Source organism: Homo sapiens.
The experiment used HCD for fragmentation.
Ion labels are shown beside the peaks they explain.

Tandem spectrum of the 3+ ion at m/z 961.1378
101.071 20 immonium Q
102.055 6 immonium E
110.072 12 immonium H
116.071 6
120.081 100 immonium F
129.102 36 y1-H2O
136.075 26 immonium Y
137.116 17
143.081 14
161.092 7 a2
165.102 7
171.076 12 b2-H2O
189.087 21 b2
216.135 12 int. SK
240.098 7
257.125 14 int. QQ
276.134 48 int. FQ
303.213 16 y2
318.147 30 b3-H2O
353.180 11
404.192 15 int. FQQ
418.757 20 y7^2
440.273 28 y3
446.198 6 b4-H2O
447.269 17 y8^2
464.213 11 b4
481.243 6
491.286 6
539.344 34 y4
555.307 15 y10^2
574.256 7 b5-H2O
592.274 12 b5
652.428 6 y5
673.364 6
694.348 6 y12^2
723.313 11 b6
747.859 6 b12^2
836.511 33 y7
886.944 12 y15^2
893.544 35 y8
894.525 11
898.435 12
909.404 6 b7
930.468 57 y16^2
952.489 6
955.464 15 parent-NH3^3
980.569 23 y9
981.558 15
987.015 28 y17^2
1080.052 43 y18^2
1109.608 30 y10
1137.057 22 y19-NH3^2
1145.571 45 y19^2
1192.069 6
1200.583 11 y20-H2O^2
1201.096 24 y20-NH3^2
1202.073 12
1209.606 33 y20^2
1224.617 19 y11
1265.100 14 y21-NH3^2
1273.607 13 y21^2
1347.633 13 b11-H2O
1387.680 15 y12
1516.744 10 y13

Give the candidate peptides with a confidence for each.
1. STFQQMWISKQEYDESGPSIVHRK: near certain, 99%

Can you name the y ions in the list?
y2, y3, y4, y5, y7, y8, y9, y10, y11, y12, y13, y15, y16, y17, y18, y19, y20 and y21.

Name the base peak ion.
The signal at m/z 120.081 is annotated immonium F: the immonium ion of phenylalanine.

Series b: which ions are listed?
b2, b4, b5, b6, b7 and b12.